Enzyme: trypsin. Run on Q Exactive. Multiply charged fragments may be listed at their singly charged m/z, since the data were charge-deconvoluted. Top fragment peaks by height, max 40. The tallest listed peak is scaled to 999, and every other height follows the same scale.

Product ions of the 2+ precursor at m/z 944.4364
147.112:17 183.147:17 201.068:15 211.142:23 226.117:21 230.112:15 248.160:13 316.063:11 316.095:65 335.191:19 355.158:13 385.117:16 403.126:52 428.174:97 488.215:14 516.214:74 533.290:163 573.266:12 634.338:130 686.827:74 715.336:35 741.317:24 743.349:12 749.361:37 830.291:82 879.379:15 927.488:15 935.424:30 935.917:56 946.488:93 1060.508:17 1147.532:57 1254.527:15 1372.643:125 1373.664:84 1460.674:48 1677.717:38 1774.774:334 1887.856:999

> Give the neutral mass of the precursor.
That works out to 1886.858 Da: (m/z − 1.00728) × 2.

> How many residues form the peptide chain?
Length: 18 residues.

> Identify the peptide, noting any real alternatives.
IPCDSPQSDPVDTPTSTK (confidence 0.99)

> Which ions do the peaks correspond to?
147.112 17 y1
183.147 17 a2
201.068 15 int PC
211.142 23 b2
226.117 21 int PQ
230.112 15 unassigned
248.160 13 y2
316.063 11 unassigned
316.095 65 int PCD
335.191 19 y3
355.158 13 unassigned
385.117 16 unassigned
403.126 52 int PCDS
428.174 97 int DSPQ
488.215 14 a5
516.214 74 b5
533.290 163 y5
573.266 12 unassigned
634.338 130 y6
686.827 74 y13²⁺
715.336 35 unassigned
741.317 24 b7
743.349 12 unassigned
749.361 37 y7
830.291 82 unassigned
879.379 15 y17-NH3²⁺
927.488 15 y9-H2O
935.424 30 precursor-H2O²⁺
935.917 56 precursor-NH3²⁺
946.488 93 unassigned
1060.508 17 y10
1147.532 57 y11
1254.527 15 b12
1372.643 125 y13
1373.664 84 unassigned
1460.674 48 unassigned
1677.717 38 y16
1774.774 334 y17
1887.856 999 precursor

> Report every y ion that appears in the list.
y1, y2, y3, y5, y6, y7, y10, y11, y13, y16 and y17.